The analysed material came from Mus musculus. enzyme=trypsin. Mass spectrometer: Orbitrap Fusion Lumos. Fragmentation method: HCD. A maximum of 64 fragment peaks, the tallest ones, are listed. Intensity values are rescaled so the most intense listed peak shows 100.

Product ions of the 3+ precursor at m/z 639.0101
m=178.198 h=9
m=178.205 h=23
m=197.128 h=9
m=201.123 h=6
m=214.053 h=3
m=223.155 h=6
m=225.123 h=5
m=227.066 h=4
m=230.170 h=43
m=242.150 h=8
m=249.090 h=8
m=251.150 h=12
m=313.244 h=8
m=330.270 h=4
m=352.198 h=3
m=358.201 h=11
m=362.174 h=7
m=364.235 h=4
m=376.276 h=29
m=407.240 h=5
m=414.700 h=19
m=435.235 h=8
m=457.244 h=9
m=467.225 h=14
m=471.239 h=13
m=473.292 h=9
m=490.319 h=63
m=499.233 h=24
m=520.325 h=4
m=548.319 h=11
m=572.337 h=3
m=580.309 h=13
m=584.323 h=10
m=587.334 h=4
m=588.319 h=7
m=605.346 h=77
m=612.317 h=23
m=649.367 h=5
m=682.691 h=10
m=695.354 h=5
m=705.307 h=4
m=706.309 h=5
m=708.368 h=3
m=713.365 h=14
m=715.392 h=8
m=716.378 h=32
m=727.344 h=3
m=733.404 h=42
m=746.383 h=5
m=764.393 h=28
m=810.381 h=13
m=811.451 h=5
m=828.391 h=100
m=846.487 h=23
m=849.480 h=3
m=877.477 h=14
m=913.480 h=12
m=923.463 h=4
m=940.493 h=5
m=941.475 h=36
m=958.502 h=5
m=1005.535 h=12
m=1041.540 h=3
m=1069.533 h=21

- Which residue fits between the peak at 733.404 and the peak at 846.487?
  A residue mass of 113.084, that of leucine or isoleucine (L/I), matches the observed gap of 113.083.

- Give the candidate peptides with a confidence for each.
  TM[+15.9949]LHLTDIQLQDNK[+229.1629] (99%)

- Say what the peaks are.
  376.276: y1, 490.319: y2, 605.346: y3, 733.404: y4, 846.487: y5, 249.090: b2, 362.174: b3, 499.233: b4, 612.317: b5, 713.365: b6, 828.391: b7, 414.700: b7 2+, 941.475: b8, 471.239: b8 2+, 1069.533: b9, 473.292: y2-NH3, 587.334: y3-H2O, 588.319: y3-NH3, 715.392: y4-H2O, 716.378: y4-NH3, 358.201: y4-H2O 2+, 435.235: b4-CH4SO, 548.319: b5-CH4SO, 649.367: b6-CH4SO, 695.354: b6-H2O, 764.393: b7-CH4SO, 810.381: b7-H2O, 877.477: b8-CH4SO, 923.463: b8-H2O, 1005.535: b9-CH4SO, 584.323: a5, 913.480: a8, 1041.540: a9, 223.155: int. LH-CO, 242.150: int. IQ, 251.150: int. LH, 352.198: int. HLT, 364.235: int. LHL, 467.225: int. HLTD, 230.170: intact tag

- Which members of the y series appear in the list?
  y1, y2, y3, y4 and y5.

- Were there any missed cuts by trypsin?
  No.

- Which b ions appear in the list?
  b2, b3, b4, b5, b6, b7, b8 and b9.

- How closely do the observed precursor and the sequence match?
  The calculated m/z comes out at 639.0101, for an error of +0.1 ppm.